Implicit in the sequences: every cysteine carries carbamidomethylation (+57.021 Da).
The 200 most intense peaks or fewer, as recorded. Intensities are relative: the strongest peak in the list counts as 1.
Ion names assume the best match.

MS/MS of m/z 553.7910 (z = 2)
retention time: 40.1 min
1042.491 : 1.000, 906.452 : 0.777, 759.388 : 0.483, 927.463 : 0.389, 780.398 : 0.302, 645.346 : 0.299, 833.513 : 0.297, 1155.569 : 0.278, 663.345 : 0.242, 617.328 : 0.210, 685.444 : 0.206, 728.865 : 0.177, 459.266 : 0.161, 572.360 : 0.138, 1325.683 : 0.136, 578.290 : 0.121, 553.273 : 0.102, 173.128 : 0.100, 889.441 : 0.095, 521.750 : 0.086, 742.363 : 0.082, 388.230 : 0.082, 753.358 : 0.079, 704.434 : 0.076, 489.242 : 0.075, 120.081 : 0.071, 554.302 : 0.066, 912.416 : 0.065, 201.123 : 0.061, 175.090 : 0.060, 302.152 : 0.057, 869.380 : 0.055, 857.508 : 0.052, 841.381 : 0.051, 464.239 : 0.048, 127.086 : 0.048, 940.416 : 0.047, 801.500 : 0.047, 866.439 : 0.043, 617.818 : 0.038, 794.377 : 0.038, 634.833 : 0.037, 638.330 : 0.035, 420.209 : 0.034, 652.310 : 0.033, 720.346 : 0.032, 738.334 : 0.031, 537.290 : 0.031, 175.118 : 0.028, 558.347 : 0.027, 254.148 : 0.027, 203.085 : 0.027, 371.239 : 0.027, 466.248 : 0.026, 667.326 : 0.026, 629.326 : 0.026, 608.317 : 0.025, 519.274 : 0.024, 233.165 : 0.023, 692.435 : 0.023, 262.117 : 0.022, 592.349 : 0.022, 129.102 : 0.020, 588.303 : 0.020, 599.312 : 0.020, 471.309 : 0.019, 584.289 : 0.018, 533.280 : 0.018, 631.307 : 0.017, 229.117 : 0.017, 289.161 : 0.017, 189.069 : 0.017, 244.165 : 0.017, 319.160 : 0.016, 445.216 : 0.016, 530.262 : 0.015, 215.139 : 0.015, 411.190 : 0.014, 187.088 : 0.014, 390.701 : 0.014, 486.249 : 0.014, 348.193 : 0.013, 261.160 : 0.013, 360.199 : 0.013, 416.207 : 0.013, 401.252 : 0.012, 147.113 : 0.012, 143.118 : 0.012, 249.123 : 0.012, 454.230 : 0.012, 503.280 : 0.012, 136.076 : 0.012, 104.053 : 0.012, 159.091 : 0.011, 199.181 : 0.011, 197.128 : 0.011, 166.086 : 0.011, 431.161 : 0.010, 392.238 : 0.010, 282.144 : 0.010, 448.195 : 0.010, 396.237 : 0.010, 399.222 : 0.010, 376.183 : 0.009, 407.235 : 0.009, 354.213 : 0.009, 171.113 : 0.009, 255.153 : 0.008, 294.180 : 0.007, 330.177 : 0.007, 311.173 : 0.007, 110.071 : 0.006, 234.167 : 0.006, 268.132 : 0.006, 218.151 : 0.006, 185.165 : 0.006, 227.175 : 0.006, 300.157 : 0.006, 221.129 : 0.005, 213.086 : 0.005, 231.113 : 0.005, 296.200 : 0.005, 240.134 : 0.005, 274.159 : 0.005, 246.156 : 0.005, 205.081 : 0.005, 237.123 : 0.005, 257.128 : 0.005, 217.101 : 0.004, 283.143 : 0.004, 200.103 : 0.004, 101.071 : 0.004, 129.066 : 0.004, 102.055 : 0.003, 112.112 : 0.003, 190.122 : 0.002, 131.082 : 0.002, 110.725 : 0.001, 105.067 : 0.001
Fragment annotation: imm. F at 120.081; imm. W at 159.091; a2 at 173.128; y1 at 175.118; b2 at 201.123; y2 at 289.161; b3-H2O at 330.177; b3 at 348.193; y3 at 388.230; internal-FNW at 448.195; y4 at 459.266; y5 at 645.346; y6-NH3 at 742.363; y6 at 759.388; y7 at 906.452
Interpretation: SLFNWAVNR
How sure: high, 99%
PTMs: none
Elemental formula: C51H75N15O13
Theoretical neutral mass: 1105.5669 Da
Intensity explained: 27%
Bonds covered: 7 of 8
From protein: Long-chain-fatty-acid--CoA ligase (PPAR00522_LOCUS1212, A0A7S0UJY6)
Order not fixed by the main ion series: S1-L2

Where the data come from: Organism of origin: Polytomella sp. SAG 198.80. The sample: strain: SAG 198.80; material: cells; medium: HBP medium with butyrate (1 gC/L); time: exponential growth phase. The proteins were cleaved with trypsin. The mass spectrometer used for acquisition was Q Exactive HF.